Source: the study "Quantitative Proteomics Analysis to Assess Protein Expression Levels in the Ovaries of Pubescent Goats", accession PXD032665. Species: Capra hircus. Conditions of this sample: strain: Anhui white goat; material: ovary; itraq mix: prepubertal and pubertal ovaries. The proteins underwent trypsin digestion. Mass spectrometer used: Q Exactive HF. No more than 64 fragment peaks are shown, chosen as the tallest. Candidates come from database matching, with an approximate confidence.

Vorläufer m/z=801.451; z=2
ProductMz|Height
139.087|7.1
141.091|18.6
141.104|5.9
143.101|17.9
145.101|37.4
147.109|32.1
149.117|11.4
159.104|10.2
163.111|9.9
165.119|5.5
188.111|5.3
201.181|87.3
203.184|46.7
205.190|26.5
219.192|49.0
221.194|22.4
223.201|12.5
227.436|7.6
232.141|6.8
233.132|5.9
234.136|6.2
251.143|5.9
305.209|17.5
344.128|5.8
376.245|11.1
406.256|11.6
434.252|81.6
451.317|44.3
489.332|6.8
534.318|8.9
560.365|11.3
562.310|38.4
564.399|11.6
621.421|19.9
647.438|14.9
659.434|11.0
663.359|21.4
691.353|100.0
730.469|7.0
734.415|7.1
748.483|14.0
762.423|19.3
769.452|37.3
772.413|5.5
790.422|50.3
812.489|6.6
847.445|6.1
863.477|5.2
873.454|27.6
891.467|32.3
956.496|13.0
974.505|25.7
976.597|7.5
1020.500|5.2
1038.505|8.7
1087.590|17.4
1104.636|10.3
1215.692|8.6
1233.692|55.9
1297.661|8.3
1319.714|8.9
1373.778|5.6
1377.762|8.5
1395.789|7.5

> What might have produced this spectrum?
  [+304.2054]-EQEVTM[+15.9949]LK[+304.2054] | 99%

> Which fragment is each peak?
305.209 tag ion | 406.256 a1 | 434.252 b1 | 451.317 y1 | 534.318 a2 | 562.310 b2 | 564.399 y2 | 647.438 y3-CH4SO | 663.359 a3 | 691.353 b3 | 748.483 y4-CH4SO | 762.423 a4 | 769.452 precursor-CH4SO^2 | 772.413 b4-H2O | 790.422 b4 | 812.489 y4 | 863.477 a5 | 873.454 b5-H2O | 891.467 b5 | 974.505 b6-CH4SO | 976.597 y6-CH4SO | 1020.500 b6-H2O | 1038.505 b6 | 1087.590 b7-CH4SO

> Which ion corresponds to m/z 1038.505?
Identity of m/z 1038.505: b6 - the first 6 residues (EQEVTM), charge 1+.

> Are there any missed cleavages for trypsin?
None present.